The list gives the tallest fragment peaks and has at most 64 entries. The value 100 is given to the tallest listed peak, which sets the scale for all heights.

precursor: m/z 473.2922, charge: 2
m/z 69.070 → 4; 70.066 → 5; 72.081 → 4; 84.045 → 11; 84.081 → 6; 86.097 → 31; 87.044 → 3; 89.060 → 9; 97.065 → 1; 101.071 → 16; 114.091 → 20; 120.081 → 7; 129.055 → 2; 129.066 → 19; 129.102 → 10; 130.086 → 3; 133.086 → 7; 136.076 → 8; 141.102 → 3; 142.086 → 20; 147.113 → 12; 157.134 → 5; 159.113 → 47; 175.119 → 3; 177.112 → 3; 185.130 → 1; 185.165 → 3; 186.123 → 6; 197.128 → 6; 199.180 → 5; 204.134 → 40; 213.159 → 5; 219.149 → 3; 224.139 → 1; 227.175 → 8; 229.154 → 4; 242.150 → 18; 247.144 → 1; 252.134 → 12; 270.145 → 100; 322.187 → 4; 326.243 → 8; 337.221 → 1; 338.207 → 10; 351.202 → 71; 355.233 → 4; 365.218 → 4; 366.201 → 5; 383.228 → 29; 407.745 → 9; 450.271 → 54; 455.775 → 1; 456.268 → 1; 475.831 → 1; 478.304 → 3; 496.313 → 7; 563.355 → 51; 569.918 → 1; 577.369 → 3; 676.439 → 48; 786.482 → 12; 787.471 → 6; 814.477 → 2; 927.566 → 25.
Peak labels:
72.081	immonium V
84.045	immonium Q-17
84.081	immonium K-17
86.097	immonium L/I
101.071	immonium Q
114.091	a1
120.081	immonium F
129.102	y1-18
130.086	y1-17
142.086	b1
147.113	y1
185.165	int(IV-28)
186.123	y2-18
199.180	int(LI-28)
204.134	y2
213.159	int(IV)
219.149	int(VF-28)
227.175	int(LI)
242.150	a2
247.144	int(VF)
252.134	b2-18
270.145	b2
326.243	int(LIV)
351.202	y3
355.233	a3
365.218	b3-18
366.201	b3-17
383.228	b3
450.271	y4
478.304	b4-18
496.313	b4
563.355	y5
577.369	b5-18
676.439	y6
787.471	y7-17
Candidates, best first: {"(+27.99)-LQLIVFGK": "moderate, 75%", "anything else": "very weak, 25%"}
Precursor neutral mass: 944.570 Da

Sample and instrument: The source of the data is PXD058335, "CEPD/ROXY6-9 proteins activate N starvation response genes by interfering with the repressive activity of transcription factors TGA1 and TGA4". Species: Arabidopsis thaliana. Experimental condition: strain: Col-0; material: root; treatment: biotin 150 µM, 1 h; extract: streptavidin pull-down of biotinylated proteins. The protease used was trypsin. Which instrument? Q Exactive HF. These are deconvoluted peaks, so an ion of higher charge, the precursor included, can appear at its 1+ m/z.